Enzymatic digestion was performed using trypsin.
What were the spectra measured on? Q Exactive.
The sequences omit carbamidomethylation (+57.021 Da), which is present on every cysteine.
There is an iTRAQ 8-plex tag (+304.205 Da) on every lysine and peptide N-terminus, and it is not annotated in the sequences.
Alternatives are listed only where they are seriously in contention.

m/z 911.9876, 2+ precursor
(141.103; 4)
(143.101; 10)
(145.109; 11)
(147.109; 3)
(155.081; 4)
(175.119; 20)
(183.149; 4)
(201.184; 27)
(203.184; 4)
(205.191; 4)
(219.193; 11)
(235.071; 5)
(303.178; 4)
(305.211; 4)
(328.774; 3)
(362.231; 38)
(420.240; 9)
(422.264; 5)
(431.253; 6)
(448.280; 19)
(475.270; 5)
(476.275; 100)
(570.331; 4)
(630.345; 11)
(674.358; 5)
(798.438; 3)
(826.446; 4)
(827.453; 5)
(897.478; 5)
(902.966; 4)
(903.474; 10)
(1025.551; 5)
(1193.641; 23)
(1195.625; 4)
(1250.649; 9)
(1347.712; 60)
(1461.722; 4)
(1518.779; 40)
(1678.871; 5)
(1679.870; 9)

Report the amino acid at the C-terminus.
Residue: arginine (R).

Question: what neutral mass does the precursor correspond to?
1821.961 Da, where the mass equals 2 times (m/z − 1.00728).

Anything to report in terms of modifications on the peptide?
No, none.

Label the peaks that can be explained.
175.119 y1+, 303.178 y3+, 570.331 y6+, 826.446 y9+, 897.478 y10+, 1025.551 y12+, 1193.641 y14+, 1250.649 y15+, 1347.712 y16+, 674.358 y16++, 362.231 b1+, 476.275 b2+, 630.345 b4+, 798.438 b6+, 448.280 a2+, 903.474 prec-NH3++, 155.081 int. PG, 305.211 tag ion

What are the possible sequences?
#1 GNPGPAGAAGAQGPIGAR (prob. 0.90)

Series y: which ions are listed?
y1, y3, y6, y9, y10, y12, y14, y15 and y16.